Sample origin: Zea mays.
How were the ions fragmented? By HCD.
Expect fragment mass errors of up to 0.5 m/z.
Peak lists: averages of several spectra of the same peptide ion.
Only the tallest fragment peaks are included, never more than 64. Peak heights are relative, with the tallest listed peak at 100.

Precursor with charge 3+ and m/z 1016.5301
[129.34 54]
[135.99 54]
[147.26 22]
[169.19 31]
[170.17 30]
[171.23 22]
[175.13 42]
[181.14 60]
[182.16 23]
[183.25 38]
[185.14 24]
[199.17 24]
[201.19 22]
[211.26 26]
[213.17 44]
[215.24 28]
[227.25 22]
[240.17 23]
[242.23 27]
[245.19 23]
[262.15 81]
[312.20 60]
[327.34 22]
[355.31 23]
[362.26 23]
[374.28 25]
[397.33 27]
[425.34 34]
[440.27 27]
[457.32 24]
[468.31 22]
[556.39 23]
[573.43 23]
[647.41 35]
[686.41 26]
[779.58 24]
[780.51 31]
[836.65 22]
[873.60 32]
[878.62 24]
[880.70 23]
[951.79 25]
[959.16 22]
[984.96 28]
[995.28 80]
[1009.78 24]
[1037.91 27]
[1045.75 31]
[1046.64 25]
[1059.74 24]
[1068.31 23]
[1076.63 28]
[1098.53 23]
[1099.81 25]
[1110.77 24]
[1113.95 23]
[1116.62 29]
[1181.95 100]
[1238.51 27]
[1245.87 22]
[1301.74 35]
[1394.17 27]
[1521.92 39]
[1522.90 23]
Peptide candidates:
1. NM(+15.99)PDVIPLYPSGLLGYANAGDLLAVDSKK (0.90)
Monoisotopic mass: 3046.5685 Da | Matched intensity: 38%
Explained peaks:
  1181.95 y23++
  262.15 b2
  995.28 y20++
  135.99 immonium Y
  1521.92 y15
  1301.74 y13
  647.41 y6
  873.60 y8
  1045.75 y10
  1116.62 y11
  1076.63 y21++
  1394.17 y27++
  1238.51 y24++
  686.41 b6
  1046.64 y10 isotope
  362.26 y3
  1522.90 y15 isotope
  245.19 b2-NH3
  573.43 b5
  147.26 y1